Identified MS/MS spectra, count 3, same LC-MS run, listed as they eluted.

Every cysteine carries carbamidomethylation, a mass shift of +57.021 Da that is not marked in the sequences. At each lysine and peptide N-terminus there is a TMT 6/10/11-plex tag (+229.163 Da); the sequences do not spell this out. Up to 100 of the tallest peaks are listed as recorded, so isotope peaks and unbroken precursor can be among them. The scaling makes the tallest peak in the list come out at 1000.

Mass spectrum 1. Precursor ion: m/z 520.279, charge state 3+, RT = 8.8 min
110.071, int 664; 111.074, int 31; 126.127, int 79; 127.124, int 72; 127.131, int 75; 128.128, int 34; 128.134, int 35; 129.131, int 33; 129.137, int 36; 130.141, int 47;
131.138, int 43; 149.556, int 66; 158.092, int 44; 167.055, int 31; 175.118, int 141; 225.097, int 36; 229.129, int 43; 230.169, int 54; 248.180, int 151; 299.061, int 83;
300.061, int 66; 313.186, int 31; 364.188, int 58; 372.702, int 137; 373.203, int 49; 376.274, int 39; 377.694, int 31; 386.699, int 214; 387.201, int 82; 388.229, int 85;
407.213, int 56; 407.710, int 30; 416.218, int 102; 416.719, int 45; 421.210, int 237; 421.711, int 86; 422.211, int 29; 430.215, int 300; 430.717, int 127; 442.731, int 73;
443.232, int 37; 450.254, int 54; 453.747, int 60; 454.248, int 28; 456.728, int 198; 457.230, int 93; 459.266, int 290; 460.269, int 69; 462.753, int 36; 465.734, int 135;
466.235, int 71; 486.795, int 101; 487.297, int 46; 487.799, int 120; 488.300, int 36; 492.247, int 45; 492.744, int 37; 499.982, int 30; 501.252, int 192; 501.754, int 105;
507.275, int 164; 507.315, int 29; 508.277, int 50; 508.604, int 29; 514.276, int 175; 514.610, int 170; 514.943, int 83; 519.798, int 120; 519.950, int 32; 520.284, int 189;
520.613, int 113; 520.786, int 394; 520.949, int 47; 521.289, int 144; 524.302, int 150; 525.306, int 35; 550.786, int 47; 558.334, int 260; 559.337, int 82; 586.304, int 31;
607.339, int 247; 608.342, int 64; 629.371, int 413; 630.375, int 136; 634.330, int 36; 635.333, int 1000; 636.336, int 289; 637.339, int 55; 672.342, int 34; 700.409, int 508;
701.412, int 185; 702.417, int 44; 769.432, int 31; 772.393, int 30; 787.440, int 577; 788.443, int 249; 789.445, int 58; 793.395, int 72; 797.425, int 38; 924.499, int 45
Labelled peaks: y1 at 175.118, y4 at 388.229, y5 at 459.266, y6 at 558.334, y7 at 629.371, y8 at 700.409, y9 at 787.440, y10 at 924.499, y10++ at 462.753, b2 at 450.254, b3 at 507.275, b4 at 635.333, b5 at 772.393, b5++ at 386.699, b6++ at 430.215, b7++ at 465.734, b8++ at 501.252, b9++ at 550.786, b10++ at 586.304, y1-NH3 at 158.092, y2-NH3 at 229.129, y9-H2O at 769.432, y10-H2O++ at 453.747, b5-H2O++ at 377.694, b6-H2O++ at 421.210, b7-H2O++ at 456.728, b8-H2O++ at 492.247, a4 at 607.339, prec-H2O+++ at 514.276, internal HS at 225.097, internal AAVA at 313.186, Imm-H at 110.071, tag ion at 230.169, reporter at 126.127, reporter at 127.124, reporter at 127.131, reporter at 128.128, reporter at 128.134, reporter at 129.131, reporter at 129.137, reporter at 130.141, reporter at 131.138, Imm-H isotope at 111.074, b5++ isotope at 387.201, b6-H2O++ isotope at 421.711, b6-H2O++ 2nd isotope at 422.211, b6++ isotope at 430.717, y10-H2O++ isotope at 454.248, b7-H2O++ isotope at 457.230, y5 isotope at 460.269, b7++ isotope at 466.235, b8-H2O++ isotope at 492.744, b8++ isotope at 501.754, b3 isotope at 508.277, prec-H2O+++ isotope at 514.610, prec-H2O+++ 2nd isotope at 514.943, y6 isotope at 559.337, a4 isotope at 608.342, y7 isotope at 630.375, b4 isotope at 636.336, b4 2nd isotope at 637.339, y8 isotope at 701.412, y8 2nd isotope at 702.417, y9 isotope at 788.443, y9 2nd isotope at 789.445
Match: GYGQHSAAVAAAAR (99%)

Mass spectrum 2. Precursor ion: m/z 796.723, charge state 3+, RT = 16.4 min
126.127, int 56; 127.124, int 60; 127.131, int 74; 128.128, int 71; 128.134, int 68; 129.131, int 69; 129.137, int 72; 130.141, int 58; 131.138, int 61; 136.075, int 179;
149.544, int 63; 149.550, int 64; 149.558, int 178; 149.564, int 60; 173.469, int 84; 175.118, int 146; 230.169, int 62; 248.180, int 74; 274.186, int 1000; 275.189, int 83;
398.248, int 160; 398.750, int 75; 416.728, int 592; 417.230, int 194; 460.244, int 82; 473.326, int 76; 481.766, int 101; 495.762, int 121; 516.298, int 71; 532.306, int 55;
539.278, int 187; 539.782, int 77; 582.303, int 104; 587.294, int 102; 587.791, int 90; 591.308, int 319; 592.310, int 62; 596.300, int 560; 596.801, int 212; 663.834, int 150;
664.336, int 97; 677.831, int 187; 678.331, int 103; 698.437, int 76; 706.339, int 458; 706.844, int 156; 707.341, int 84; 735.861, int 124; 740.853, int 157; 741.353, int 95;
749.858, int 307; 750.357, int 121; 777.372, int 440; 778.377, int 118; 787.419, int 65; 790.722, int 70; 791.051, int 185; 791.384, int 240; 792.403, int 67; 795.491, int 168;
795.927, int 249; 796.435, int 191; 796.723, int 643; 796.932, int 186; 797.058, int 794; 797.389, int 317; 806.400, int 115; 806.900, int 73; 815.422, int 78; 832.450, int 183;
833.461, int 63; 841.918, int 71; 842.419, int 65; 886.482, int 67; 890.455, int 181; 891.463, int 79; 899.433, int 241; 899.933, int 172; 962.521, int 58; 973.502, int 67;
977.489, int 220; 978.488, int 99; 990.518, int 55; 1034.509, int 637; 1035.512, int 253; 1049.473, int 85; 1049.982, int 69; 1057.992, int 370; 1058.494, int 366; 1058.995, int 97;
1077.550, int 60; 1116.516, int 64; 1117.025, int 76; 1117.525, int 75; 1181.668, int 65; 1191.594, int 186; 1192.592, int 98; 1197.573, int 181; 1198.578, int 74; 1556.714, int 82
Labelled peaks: y1 at 175.118, y2 at 274.186, y5 at 591.308, y6 at 706.339, y7 at 777.372, y8 at 890.455, y9 at 977.489, y10 at 1034.509, y11 at 1197.573, y15 at 1556.714, b5 at 832.450, b5++ at 416.728, b6++ at 460.244, b7 at 990.518, b7++ at 495.762, b8 at 1077.550, b8++ at 539.278, b9 at 1191.594, b9++ at 596.300, b10++ at 677.831, b12++ at 749.858, b13++ at 806.400, b14++ at 841.918, b15++ at 899.433, b18++ at 1057.992, b2-NH3 at 532.306, b5-NH3 at 815.422, b9-H2O++ at 587.294, b12-H2O++ at 740.853, b18-NH3++ at 1049.473, a7 at 962.521, prec-H2O+++ at 790.722, prec-NH3+++ at 791.051, prec+++ at 796.723, Imm-Y at 136.075, tag ion at 230.169, reporter at 126.127, reporter at 127.124, reporter at 127.131, reporter at 128.128, reporter at 128.134, reporter at 129.131, reporter at 129.137, reporter at 130.141, reporter at 131.138, y2 isotope at 275.189, b5++ isotope at 417.230, b8++ isotope at 539.782, b9-H2O++ isotope at 587.791, y5 isotope at 592.310, b9++ isotope at 596.801, b10++ isotope at 678.331, y6 isotope at 707.341, b12-H2O++ isotope at 741.353, b12++ isotope at 750.357, y7 isotope at 778.377, prec-NH3+++ isotope at 791.384, prec+++ isotope at 797.058, prec+++ 2nd isotope at 797.389, b13++ isotope at 806.900, b5 isotope at 833.461, b14++ isotope at 842.419, y8 isotope at 891.463, b15++ isotope at 899.933, y9 isotope at 978.488, y10 isotope at 1035.512, b18-NH3++ isotope at 1049.982, b18++ isotope at 1058.494, b18++ 2nd isotope at 1058.995, b9 isotope at 1192.592, y11 isotope at 1198.578
Match: RYPADSASNYGSLADTTDVR (99%)

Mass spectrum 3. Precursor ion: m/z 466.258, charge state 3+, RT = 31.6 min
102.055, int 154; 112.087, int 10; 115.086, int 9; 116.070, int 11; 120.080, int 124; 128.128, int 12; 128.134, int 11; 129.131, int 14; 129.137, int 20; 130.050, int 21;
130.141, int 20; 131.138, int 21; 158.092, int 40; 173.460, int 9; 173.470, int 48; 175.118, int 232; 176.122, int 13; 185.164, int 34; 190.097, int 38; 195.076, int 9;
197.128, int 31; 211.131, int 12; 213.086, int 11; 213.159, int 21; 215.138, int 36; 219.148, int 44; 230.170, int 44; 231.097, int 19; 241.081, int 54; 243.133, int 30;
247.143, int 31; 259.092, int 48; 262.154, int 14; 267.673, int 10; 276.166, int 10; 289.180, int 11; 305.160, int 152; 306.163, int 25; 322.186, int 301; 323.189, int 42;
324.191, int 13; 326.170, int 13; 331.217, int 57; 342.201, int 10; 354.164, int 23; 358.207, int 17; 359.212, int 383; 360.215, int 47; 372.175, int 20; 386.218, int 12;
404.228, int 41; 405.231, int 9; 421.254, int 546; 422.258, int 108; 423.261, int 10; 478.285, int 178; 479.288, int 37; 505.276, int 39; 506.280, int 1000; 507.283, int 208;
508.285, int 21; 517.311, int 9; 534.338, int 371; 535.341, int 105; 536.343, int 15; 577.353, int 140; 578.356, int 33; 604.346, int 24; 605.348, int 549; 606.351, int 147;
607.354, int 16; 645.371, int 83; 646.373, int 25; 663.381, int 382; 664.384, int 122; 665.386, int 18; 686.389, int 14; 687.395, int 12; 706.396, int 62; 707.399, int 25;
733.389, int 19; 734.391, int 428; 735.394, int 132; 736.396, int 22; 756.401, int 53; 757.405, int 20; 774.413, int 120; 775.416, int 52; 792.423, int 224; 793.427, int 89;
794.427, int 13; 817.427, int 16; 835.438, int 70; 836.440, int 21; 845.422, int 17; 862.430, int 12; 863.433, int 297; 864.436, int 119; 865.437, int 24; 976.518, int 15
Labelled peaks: y1 at 175.118, y2 at 322.186, y3 at 421.254, y3++ at 211.131, y4 at 534.338, y4++ at 267.673, y5 at 663.381, y6 at 792.423, b1 at 359.212, b2 at 506.280, b3 at 605.348, b4 at 734.391, b5 at 863.433, b6 at 976.518, y1-NH3 at 158.092, y2-NH3 at 305.160, y3-NH3 at 404.228, y4-NH3 at 517.311, y5-H2O at 645.371, y6-H2O at 774.413, b5-H2O at 845.422, a1 at 331.217, a2 at 478.285, a3 at 577.353, a4 at 706.396, a5 at 835.438, internal IV-CO at 185.164, internal IV at 213.159, internal EI-CO at 215.138, internal FV-CO at 219.148, internal EE-CO at 231.097, internal EE-H2O at 241.081, internal EI at 243.133, internal FV at 247.143, internal EE at 259.092, internal EIV-H2O at 324.191, internal EIV at 342.201, internal EEI-H2O at 354.164, internal EEI at 372.175, Imm-E at 102.055, Imm-R-NH3 at 112.087, Imm-F at 120.080, tag ion at 230.170, reporter at 128.128, reporter at 128.134, reporter at 129.131, reporter at 129.137, reporter at 130.141, reporter at 131.138, y1 isotope at 176.122, y2-NH3 isotope at 306.163, y2 isotope at 323.189, b1 isotope at 360.215, y3-NH3 isotope at 405.231, y3 isotope at 422.258, y3 2nd isotope at 423.261, a2 isotope at 479.288, b2 isotope at 507.283, b2 2nd isotope at 508.285, y4 isotope at 535.341, y4 2nd isotope at 536.343, a3 isotope at 578.356, b3 isotope at 606.351, b3 2nd isotope at 607.354, y5-H2O isotope at 646.373, y5 isotope at 664.384, y5 2nd isotope at 665.386, a4 isotope at 707.399, b4 isotope at 735.394, b4 2nd isotope at 736.396, y6-H2O isotope at 775.416, y6 isotope at 793.427, y6 2nd isotope at 794.427, a5 isotope at 836.440, b5 isotope at 864.436, b5 2nd isotope at 865.437
Match: EFVEEIVFR (99%)

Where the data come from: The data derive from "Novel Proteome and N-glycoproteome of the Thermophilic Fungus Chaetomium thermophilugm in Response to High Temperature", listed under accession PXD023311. The sample analysed here came from Thermochaetoides thermophila. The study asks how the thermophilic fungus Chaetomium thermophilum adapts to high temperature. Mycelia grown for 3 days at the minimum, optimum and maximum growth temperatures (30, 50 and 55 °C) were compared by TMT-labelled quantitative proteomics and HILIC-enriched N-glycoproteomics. Sample conditions: strain: CGMCC 3.17990; material: mycelium; medium: CCM medium; time: 3 days growth; temperature: 30, 50 and 55 °C mixed in one TMT set; fraction: 12. The proteins had been digested by trypsin. Fragment spectra were generated by HCD and measured on Q Exactive Plus.